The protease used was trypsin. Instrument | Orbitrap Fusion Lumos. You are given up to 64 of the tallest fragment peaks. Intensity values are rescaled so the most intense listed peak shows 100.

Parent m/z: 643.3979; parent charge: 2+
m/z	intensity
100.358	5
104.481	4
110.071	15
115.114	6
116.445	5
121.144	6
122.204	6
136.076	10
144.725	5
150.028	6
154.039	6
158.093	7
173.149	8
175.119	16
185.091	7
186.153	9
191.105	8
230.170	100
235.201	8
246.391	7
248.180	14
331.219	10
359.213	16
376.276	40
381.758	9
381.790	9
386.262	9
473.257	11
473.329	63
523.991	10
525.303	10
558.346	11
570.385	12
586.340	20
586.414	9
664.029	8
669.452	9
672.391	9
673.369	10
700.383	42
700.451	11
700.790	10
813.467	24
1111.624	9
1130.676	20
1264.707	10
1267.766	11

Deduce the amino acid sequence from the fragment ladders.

In neutral form, the 2+ precursor at m/z 643.3979 has a mass of 1284.781 Da.

The y series goes from the C-terminus, and its starting value is water plus a proton (19.018):
y1 376.276: +357.258 = K(+229.16)
y2 473.329: +97.053 = P
y3 586.414: +113.085 = L/I
y4 700.451: +114.037 = N
The last y ion falls 585.34 short of MH+, which corresponds to a stretch that the mass alone does not identify

Starting from a proton (1.007), the b series reads from the N-terminus:
b1 359.213: +358.206 = E with the terminal +229.16
b2 473.257: +114.044 = N
b3 586.340: +113.083 = L/I
b4 700.383: +114.043 = N
b5 813.467: +113.084 = L/I
Step from the last b ion to MH+ less water: 454.31 = possibly K(+229.16) + P (order not shown)

The match is [TMT6plex]-ENLNLPK[TMT6plex] (calculated mass 1284.781 Da). The mass differences alone cannot distinguish L from I.

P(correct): 99%
Fragment matches:
tag ion 230.170
a1 331.219
b1 359.213
y1 376.276
b2 473.257
y2 473.329
a3 558.346
b3 586.340
y3 586.414
a4 672.391
b4 700.383
y4 700.451
b5 813.467